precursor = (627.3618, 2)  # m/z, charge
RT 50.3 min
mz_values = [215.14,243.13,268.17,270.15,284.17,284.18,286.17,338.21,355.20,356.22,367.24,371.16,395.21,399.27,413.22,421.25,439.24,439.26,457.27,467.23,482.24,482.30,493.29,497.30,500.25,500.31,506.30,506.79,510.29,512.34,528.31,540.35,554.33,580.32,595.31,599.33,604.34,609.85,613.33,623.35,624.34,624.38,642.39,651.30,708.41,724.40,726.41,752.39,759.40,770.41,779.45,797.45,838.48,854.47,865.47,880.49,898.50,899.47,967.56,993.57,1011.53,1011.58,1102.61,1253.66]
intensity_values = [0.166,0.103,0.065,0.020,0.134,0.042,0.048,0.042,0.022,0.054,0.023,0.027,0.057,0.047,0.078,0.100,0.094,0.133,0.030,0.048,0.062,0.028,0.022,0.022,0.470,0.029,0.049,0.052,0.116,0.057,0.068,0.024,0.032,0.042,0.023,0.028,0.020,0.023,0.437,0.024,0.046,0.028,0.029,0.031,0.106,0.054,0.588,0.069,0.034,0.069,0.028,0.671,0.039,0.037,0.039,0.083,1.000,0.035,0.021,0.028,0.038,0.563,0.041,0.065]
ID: EILTALISEHK (very high)
Modifications: none; Mass error: +5.1 ppm; Backbone bonds with an ion: 8 of 10; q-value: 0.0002
Ions assigned:
215.14 → a2
243.13 → b2
268.17 → int LTA-H2O
284.17 → y2
286.17 → int LTA
338.21 → b3-H2O
355.20 → y6-NH3++
356.22 → b3
395.21 → y3-H2O
413.22 → y3
439.26 → b4-H2O
457.27 → b4
482.24 → y4-H2O
497.30 → y9-H2O++
500.25 → y4
500.31 → a5
506.30 → y9++
506.79 → y9++ 13C
510.29 → b5-H2O
528.31 → b5
554.33 → y10-NH3++
613.33 → y5
708.41 → y6-H2O
726.41 → y6
779.45 → y7-H2O
797.45 → y7
880.49 → y8-H2O
898.50 → y8
993.57 → y9-H2O
1011.58 → y9

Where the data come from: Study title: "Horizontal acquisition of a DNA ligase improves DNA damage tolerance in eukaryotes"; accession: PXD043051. The specimen is from Adineta vaga. The sample: material: whole animal soluble protein extract. Digestion was done with trypsin. Data were collected on timsTOF Pro.